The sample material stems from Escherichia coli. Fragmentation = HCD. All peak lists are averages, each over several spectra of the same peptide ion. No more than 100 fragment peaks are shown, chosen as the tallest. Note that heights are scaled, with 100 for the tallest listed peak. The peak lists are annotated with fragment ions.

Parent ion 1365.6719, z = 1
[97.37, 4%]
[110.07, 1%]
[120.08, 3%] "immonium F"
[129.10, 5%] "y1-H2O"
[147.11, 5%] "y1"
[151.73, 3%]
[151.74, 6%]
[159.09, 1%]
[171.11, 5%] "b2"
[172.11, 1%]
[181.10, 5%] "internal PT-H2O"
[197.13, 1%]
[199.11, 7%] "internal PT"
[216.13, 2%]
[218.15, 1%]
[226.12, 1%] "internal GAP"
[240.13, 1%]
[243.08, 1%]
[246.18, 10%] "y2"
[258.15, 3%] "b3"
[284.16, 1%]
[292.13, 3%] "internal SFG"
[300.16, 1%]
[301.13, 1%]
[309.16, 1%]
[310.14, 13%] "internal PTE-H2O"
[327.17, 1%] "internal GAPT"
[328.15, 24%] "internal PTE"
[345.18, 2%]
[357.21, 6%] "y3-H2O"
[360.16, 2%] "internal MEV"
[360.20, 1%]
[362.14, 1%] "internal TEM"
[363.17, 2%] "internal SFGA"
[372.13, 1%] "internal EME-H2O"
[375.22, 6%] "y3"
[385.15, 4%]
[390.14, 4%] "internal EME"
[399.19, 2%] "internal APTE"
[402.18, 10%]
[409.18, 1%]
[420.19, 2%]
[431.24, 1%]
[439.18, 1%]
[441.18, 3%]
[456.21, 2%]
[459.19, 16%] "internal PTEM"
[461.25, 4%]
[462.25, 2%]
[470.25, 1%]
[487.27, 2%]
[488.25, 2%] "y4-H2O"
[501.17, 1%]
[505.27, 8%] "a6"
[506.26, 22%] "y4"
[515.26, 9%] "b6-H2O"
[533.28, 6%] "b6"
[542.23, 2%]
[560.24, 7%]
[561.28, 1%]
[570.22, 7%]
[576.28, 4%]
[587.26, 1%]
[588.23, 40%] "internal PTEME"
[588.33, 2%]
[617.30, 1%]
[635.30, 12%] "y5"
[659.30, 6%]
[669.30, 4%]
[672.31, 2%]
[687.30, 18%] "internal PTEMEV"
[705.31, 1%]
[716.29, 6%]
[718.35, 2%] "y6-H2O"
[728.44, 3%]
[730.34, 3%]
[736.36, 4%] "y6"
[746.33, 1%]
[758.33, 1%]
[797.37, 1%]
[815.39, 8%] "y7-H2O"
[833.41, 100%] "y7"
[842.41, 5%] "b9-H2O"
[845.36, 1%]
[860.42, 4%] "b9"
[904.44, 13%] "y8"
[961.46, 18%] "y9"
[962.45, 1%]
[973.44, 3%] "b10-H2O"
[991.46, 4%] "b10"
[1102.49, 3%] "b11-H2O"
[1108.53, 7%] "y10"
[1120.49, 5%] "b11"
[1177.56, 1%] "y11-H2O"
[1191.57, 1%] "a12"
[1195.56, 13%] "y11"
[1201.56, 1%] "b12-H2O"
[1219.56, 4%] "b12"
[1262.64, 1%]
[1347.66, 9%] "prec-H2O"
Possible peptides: {"GLSFGAPTEMEVK": "99%"}
Mods: none | Explained intensity: 78%